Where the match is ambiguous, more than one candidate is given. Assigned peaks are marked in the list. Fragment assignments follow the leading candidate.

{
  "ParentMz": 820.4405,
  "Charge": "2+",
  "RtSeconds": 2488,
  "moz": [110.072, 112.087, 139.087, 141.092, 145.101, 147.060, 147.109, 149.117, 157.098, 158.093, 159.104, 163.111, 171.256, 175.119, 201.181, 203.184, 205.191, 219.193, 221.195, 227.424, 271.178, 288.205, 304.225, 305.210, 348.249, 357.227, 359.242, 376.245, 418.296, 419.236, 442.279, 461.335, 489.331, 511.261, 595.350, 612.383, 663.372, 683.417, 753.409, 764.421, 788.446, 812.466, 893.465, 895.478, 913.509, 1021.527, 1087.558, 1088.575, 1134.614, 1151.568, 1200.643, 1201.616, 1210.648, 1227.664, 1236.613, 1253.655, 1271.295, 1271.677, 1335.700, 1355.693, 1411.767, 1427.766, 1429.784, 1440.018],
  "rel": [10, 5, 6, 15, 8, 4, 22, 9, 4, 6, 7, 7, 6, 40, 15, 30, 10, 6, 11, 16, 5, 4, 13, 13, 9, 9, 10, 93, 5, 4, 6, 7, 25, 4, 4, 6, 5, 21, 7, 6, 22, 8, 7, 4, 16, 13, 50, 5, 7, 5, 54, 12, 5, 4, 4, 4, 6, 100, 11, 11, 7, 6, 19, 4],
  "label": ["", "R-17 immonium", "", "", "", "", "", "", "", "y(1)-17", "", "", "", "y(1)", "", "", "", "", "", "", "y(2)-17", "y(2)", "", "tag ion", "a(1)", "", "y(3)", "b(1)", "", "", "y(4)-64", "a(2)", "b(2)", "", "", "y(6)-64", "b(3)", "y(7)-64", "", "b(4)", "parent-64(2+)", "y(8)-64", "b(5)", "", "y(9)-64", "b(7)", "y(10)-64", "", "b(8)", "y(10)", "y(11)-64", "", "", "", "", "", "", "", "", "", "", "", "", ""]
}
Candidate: [iTRAQ8plex]-AIC[Propionamide]TEAGLM[Oxidation]ALR, probability 90%
Mods: an iTRAQ 8-plex tag on the N-terminus, propionamide on C3 and oxidation on M9
Molecular formula: C62[13C]7H122N19[15N]O21S2
Mass error: -4.6 ppm
Share of listed intensity explained: 51%
Source protein: 26S proteasome regulatory subunit 4 (PSMC1, A0A452EY56)
Position in protein: 397-408
Species: Capra hircus
Observed mass: 1638.866 Da

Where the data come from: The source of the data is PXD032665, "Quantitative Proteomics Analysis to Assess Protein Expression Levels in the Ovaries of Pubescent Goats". Origin (species): Capra hircus. Sample conditions: strain: Anhui white goat; material: ovary; itraq mix: prepubertal and pubertal ovaries. Proteins were cut into peptides with trypsin. Note that the instrument was Q Exactive HF.